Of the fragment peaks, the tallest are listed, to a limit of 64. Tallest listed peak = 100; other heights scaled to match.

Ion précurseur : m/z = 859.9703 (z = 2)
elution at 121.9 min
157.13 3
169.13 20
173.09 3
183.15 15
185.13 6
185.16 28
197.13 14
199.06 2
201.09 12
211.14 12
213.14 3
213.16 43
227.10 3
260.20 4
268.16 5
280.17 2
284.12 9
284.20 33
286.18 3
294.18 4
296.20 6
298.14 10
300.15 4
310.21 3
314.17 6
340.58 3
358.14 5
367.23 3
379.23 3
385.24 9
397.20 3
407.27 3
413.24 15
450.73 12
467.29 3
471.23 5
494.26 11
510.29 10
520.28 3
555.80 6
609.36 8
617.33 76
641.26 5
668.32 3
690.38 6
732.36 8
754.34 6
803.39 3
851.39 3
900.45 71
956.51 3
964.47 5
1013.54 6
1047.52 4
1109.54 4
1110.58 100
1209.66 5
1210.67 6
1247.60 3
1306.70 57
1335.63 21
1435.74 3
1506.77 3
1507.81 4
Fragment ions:
- y2 +LK, 260.20
- y4 +ME, 520.28
- y5 +P, 617.33
- y6 +D, 732.36
- y7 +A, 803.39
- y8 +P, 900.45
- y8(2+), 450.73
- y9 +L, 1013.54
- y10 +P, 1110.58
- y10(2+), 555.80
- y11 +V, 1209.66
- y12 +P, 1306.70
- y13 +E, 1435.74
- y14 +A, 1506.77
- b2 +VL, 213.16
- b3 +A, 284.20
- b4 +E, 413.24
- b5 +P, 510.29
- b6 +V, 609.36
- a2, 185.16
- a4, 385.24
- int. LA-28, 157.13
- int. PV-28, 169.13
- int. AE-28, 173.09
- int. PL-28, 183.15
- int. LA, 185.13
- int. PV, 197.13
- int. AE, 201.09
- int. PL, 211.14
- int. EP, 227.10
- int. PAD, 284.12
- int. PVP, 294.18
- int. AEP, 298.14
- int. VPL, 310.21
- int. LAE, 314.17
- int. PME, 358.14
- int. PLPA, 379.23
- int. AEPV, 397.20
- int. PMEL, 471.23
- int. PLPAD, 494.26
- int. PADPME, 641.26
- y11 iso1, 1210.67
Top hit: VLAEPVPLPADPMELK (99%)
PTMs: none
Calculated mass: 1717.9324 Da
Precursor mass error: -3.7 ppm
Intensity explained: 87%
Bonds covered: 12 of 15
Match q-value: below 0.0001
Protein: Surfeit locus protein 1 (SURF1, Q15526)
Protein positions: 98-113
Measured neutral mass: 1717.926 Da

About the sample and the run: The sample was prepared from Homo sapiens. Experimental condition: material: retinal pigment epithelium, organelle-enriched fraction; clinical group: no AMD (Minnesota Grading System stage 1). Proteolytic enzyme: trypsin. The data come from Orbitrap Fusion Lumos.